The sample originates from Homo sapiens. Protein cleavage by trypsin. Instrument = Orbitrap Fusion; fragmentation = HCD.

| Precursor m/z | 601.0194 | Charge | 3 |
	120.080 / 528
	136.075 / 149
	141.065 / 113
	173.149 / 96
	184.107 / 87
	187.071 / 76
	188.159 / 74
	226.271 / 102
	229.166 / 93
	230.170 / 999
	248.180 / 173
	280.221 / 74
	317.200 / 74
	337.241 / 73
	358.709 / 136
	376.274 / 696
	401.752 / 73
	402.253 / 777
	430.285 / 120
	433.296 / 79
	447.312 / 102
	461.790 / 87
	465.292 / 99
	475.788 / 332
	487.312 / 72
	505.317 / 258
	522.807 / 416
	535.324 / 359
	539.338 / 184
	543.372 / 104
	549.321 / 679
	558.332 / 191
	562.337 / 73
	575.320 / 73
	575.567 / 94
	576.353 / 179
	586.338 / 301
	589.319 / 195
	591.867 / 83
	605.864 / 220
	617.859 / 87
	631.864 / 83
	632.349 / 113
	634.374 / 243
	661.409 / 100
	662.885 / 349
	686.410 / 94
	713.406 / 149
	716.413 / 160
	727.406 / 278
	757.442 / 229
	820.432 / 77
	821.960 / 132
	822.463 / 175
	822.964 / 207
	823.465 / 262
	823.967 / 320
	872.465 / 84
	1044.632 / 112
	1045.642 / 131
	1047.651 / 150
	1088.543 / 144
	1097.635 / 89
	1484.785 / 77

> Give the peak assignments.
376.274 → y1
539.338 → y2
686.410 → y3
757.442 → y4
872.465 → y5
465.292 → b4++
522.807 → b5++
558.332 → b6++
631.864 → b7++
713.406 → b8++
1097.635 → b6-H2O
549.321 → b6-H2O++
120.080 → F immonium
136.075 → Y immonium
230.170 → tag ion

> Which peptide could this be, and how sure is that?
1. [+229.1629]-NK[+229.1629]VEDAFYK[+229.1629] | 0.99

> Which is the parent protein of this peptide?
Mitochondrial transcription rescue factor 1 (MTRES1, Q9P0P8), residues 157 to 165.